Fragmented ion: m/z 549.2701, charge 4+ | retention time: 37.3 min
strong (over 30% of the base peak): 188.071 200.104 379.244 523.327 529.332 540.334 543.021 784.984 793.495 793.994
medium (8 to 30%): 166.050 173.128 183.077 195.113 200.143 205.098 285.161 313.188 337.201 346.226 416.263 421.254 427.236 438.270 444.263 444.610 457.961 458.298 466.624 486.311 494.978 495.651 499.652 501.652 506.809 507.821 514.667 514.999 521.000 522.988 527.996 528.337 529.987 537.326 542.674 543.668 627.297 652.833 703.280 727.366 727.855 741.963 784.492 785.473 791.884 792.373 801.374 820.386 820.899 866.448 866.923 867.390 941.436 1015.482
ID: AQINQGESITHALKHVSDDM
Confidence: highly likely
Formula: C91H148N28O33S
Monoisotopic mass: 2193.0484 Da
Matched intensity: 15%
Backbone bonds with an ion: 9 of 19
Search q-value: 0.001
From protein: Adenylyl cyclase-associated protein 1 (CAP1, Q01518)
Protein positions: 259-278
Fragment matches:
b2-NH3+: 183.077
b2+: 200.104
b3+: 313.188
b4+: 427.236
y11++: 627.297
y6+: 703.280
y13++: 727.366
y14++: 791.884
y15++: 820.386
y17++: 941.436
y9+: 1015.482

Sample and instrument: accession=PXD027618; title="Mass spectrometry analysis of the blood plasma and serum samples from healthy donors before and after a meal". Derived from Homo sapiens. There was no protease digestion in this experiment. Instrument for these spectra: Q Exactive HF.